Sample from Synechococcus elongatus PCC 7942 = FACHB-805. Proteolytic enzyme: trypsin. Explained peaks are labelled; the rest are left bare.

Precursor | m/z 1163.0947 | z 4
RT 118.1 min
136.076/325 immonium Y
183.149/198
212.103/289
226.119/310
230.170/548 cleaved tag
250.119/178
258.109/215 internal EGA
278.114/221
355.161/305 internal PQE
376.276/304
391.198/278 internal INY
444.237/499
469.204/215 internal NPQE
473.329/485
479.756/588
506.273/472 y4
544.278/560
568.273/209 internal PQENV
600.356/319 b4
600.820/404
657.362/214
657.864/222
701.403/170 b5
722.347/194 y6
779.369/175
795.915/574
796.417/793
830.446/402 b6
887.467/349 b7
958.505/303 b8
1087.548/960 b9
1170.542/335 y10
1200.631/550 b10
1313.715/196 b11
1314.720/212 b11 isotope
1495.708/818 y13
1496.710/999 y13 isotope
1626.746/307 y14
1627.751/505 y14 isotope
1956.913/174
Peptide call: [TMT6plex]-AVAETEGAELINYIVIPNPQENVETVMPIDFTAESEPFRS (prob. 0.90)
PTMs: a TMT 6/10/11-plex tag on the N-terminus; Formula: C204[13C]4H323N48[15N]O69S; Mass error: +8.6 ppm; Share of listed intensity explained: 60%; From protein: Carboxysome shell protein CcmK3 (ccmK3, Q31RK3); Protein positions: 63-102; Neutral mass: 4648.350 Da; Order not shown by the fragments: A1-E4, N12-V26, P28-D30, F31-E34, S35-E36, P37-S40